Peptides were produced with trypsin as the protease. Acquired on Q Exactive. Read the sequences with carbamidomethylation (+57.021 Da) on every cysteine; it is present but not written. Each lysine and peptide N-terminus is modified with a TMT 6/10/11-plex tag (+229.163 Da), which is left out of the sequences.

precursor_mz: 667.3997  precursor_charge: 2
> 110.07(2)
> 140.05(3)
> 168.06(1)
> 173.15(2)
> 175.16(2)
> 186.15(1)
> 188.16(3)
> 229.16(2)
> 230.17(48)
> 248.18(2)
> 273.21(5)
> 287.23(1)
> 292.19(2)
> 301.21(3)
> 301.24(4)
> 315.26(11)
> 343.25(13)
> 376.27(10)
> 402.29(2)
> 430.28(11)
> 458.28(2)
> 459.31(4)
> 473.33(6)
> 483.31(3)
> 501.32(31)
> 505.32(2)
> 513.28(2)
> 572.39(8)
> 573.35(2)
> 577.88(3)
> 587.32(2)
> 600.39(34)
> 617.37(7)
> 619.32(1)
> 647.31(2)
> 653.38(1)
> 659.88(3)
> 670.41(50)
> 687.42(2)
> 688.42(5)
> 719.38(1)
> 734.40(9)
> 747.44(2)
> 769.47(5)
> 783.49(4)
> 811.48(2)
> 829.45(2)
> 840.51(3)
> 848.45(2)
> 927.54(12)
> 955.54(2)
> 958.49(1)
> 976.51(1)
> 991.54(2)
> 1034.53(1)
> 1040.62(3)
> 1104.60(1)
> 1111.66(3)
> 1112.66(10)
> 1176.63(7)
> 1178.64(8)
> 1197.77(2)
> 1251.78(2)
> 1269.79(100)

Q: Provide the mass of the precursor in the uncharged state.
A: 1332.785 Da; that is (m/z − 1.00728) times 2.

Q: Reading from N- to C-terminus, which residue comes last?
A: Residue: lysine (K).

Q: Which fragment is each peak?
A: 376.27 -> y1 +K; 734.40 -> y4 +PNM(ox); 991.54 -> y7 +SAV; 343.25 -> b1 +I; 430.28 -> b2 +S; 501.32 -> b3 +A; 600.39 -> b4 +V; 811.48 -> b6 +PN; 459.31 -> y2-CH4SO; 573.35 -> y3-CH4SO; 670.41 -> y4-CH4SO; 769.47 -> y5-CH4SO; 840.51 -> y6-CH4SO; 927.54 -> y7-CH4SO; 483.31 -> b3-H2O; 315.26 -> a1; 402.29 -> a2; 473.33 -> a3; 572.39 -> a4; 783.49 -> a6; 230.17 -> cleaved tag

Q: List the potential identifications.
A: ISAVPNM(ox)K (near certain, 99%)

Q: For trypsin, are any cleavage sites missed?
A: No site was missed.